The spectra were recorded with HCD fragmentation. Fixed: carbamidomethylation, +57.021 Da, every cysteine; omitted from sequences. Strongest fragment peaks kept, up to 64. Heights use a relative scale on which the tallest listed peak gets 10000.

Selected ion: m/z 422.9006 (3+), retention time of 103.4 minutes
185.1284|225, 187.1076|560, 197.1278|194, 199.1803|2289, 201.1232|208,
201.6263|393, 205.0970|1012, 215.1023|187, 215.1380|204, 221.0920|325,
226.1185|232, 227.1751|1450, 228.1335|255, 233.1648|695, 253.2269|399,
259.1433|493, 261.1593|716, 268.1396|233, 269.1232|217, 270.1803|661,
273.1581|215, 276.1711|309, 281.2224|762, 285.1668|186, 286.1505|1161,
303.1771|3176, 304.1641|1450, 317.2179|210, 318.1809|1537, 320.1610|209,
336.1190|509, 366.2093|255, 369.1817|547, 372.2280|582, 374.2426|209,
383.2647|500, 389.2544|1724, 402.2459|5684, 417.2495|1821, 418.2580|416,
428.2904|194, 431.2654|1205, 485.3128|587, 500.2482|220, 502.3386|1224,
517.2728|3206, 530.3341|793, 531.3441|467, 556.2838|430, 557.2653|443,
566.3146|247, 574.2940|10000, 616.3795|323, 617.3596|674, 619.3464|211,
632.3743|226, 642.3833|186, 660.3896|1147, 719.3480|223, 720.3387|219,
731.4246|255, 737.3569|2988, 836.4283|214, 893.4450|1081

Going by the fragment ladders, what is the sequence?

Precursor (3+) at m/z 422.9006: neutral mass 1265.680 Da.

The y series is read from the C-terminus and starts from water plus a proton (19.018):
y2 303.1771: +284.1593 = perhaps Q + R (order unknown)
y3 402.2459: +99.0688 = V
y4 517.2728: +115.0269 = D
y5 574.2940: +57.0212 = G
y6 737.3569: +163.0629 = Y
y7 836.4283: +99.0714 = V
y8 893.4450: +57.0167 = G
Gap between the last y ion and the whole peptide (MH+): 373.24 = a gap, left open

b series read N-terminus first; origin at a proton (1.007):
b2 227.1751: +226.1678 = a mass that would fit L/I + L/I
b3 374.2426: +147.0675 = F
b4 431.2654: +57.0228 = G
b5 530.3341: +99.0687 = V

Result: [226.1678]FGVYGDV[284.1593], incomplete where a mass is shown.

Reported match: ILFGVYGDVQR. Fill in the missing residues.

The gap of 226.1678 is IL, calculated 226.168.
The gap of 284.1593 is QR, calculated 284.160.
Calculated mass 1265.677 Da; observed 1265.680 Da.

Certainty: 99%
Peak annotations:
y2	303.1771
y3	402.2459
y3^2	201.6263
y4	517.2728
y4^2	259.1433
y5	574.2940
y6	737.3569
y6^2	369.1817
y7	836.4283
y8	893.4450
b2	227.1751
b3	374.2426
b4	431.2654
b5	530.3341
y2-18	285.1668
y2-17	286.1505
y4-17	500.2482
y5-18	556.2838
y5-17	557.2653
y6-18	719.3480
a2	199.1803
a5	502.3386
int DV-28	187.1076
int FG	205.0970
int DV	215.1023
int YG	221.0920
int VQ	228.1335
int LF-28	233.1648
int LF	261.1593
int FGV	304.1641
int LFG	318.1809
int GVY	320.1610
int YGD	336.1190
int LFGV	417.2495